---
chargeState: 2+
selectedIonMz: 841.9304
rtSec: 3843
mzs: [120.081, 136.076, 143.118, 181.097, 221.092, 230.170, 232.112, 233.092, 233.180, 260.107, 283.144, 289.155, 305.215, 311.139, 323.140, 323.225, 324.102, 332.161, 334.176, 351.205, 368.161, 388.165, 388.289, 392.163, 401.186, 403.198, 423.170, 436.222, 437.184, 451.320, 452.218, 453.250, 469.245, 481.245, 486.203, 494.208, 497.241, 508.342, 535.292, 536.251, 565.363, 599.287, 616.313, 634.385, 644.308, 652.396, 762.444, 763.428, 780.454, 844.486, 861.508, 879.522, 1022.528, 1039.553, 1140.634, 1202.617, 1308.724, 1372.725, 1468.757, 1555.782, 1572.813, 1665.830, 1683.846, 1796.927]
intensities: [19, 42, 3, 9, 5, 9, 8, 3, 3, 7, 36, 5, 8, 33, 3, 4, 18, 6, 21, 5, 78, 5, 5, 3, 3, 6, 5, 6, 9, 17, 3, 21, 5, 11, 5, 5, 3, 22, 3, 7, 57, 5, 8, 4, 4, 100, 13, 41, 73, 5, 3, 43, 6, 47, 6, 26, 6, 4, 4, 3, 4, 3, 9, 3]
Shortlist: {"FYGLYC(cam)VQSGGK(tmtpro)": "very high"}
Modifications: carbamidomethylation on C6 and a TMTpro tag on K12; Theoretical neutral mass: 1681.8459 Da; Precursor error: +0.2 ppm; Cleavages seen: 10 of 11; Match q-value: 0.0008; Source protein: Phosphatidylinositol 4-phosphate 5-kinase type-1 gamma (Pip5k1c, Q5I6B8); Organism: Rattus norvegicus
Ion assignments: 451.320 (y1); 508.342 (y2); 565.363 (y3); 652.396 (y4); 780.454 (y5); 879.522 (y6); 1039.553 (y7); 1202.617 (y8); 1372.725 (y10); 311.139 (b2); 368.161 (b3); 481.245 (b4); 644.308 (b5); 634.385 (y4-H2O); 762.444 (y5-H2O); 763.428 (y5-NH3); 861.508 (y6-H2O); 1022.528 (y7-NH3); 283.144 (a2); 453.250 (a4); 616.313 (a5); 221.092 (internal YG); 232.112 (internal C(cam)V-CO); 260.107 (internal C(cam)V); 324.102 (internal YC(cam)); 334.176 (internal YGL); 388.165 (internal C(cam)VQ); 423.170 (internal YC(cam)V); 437.184 (internal LYC(cam)); 494.208 (internal GLYC(cam)); 497.241 (internal YGLY); 536.251 (internal LYC(cam)V); 120.081 (imm. F); 136.076 (imm. Y); 305.215 (cleaved tag)

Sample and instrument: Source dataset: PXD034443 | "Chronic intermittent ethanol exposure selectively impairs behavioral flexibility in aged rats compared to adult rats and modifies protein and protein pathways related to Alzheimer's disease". The specimen is from Rattus norvegicus. The sample: material: hippocampus; time: young adult (8 weeks old at start); tmt mix: ethanol gavage and water gavage rats; fraction: 10. enzyme=trypsin. Instrument for these spectra: Q Exactive HF.